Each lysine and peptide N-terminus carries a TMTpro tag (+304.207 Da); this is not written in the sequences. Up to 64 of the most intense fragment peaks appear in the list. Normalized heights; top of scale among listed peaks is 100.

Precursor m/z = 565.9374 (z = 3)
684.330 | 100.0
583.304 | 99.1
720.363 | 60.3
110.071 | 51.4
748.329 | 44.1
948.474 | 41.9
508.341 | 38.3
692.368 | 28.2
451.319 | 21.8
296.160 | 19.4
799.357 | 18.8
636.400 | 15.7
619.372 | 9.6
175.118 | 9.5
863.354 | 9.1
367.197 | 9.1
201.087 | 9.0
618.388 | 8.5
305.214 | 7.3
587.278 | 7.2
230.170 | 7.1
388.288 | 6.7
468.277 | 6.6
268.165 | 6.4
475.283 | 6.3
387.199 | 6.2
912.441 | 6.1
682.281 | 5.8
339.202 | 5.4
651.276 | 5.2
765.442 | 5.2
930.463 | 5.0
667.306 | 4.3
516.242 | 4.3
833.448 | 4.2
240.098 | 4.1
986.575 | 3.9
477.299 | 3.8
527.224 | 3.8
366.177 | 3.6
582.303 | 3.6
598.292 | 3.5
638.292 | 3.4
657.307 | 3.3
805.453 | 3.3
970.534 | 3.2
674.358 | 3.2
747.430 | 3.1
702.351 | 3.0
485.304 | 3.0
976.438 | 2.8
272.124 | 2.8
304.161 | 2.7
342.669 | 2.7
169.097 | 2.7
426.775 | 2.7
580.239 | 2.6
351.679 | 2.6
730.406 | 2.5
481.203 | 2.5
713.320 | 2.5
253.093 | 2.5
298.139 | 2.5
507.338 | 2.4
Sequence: YDHLDPAEM(ox)ER
Probability correct: 0.99
Other contenders: none close
PTMs: oxidation on M9; Chemical formula: C66[13C]7H111N17[15N]2O25S; Share of listed intensity explained: 71%; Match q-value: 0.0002; From protein: Heat shock 70 kDa protein 4L (Hspa4l, P48722); Residues: 726-736; Measured neutral mass: 1694.790 Da
What each peak is:
684.330 | 100.0 (y6-CH4SO)
583.304 | 99.1 (b2)
720.363 | 60.3 (b3)
110.071 | 51.4 (imm(H))
748.329 | 44.1 (y6)
948.474 | 41.9 (b5)
508.341 | 38.3 (n/a)
692.368 | 28.2 (a3)
451.319 | 21.8 (n/a)
296.160 | 19.4 (n/a)
799.357 | 18.8 (y7-CH4SO)
636.400 | 15.7 (n/a)
619.372 | 9.6 (n/a)
175.118 | 9.5 (y1)
863.354 | 9.1 (y7)
367.197 | 9.1 (n/a)
201.087 | 9.0 (int AE)
618.388 | 8.5 (n/a)
305.214 | 7.3 (cleaved tag)
587.278 | 7.2 (y5-CH4SO)
230.170 | 7.1 (n/a)
388.288 | 6.7 (n/a)
468.277 | 6.6 (b1)
268.165 | 6.4 (n/a)
475.283 | 6.3 (n/a)
387.199 | 6.2 (y3-CH4SO)
912.441 | 6.1 (y8-CH4SO)
682.281 | 5.8 (n/a)
339.202 | 5.4 (n/a)
651.276 | 5.2 (y5)
765.442 | 5.2 (n/a)
930.463 | 5.0 (b5-H2O)
667.306 | 4.3 (n/a)
516.242 | 4.3 (y4-CH4SO)
833.448 | 4.2 (b4)
240.098 | 4.1 (n/a)
986.575 | 3.9 (n/a)
477.299 | 3.8 (n/a)
527.224 | 3.8 (n/a)
366.177 | 3.6 (int DHL)
582.303 | 3.6 (n/a)
598.292 | 3.5 (n/a)
638.292 | 3.4 (n/a)
657.307 | 3.3 (n/a)
805.453 | 3.3 (a4)
970.534 | 3.2 (n/a)
674.358 | 3.2 (n/a)
747.430 | 3.1 (n/a)
702.351 | 3.0 (b3-H2O)
485.304 | 3.0 (n/a)
976.438 | 2.8 (y8)
272.124 | 2.8 (n/a)
304.161 | 2.7 (y2)
342.669 | 2.7 (n/a)
169.097 | 2.7 (int PA)
426.775 | 2.7 (n/a)
580.239 | 2.6 (y4)
351.679 | 2.6 (b3-H2O++)
730.406 | 2.5 (n/a)
481.203 | 2.5 (int DHLD)
713.320 | 2.5 (n/a)
253.093 | 2.5 (int DH)
298.139 | 2.5 (int PAE)
507.338 | 2.4 (n/a)

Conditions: Sample: Mus musculus. Recorded for this sample: strain: C57BL/6J; genotype: wild type; mixed in run: ages 6, 15, 24 and 30 months. For digestion, trypsin was used. Note that the instrument was Orbitrap Fusion Lumos.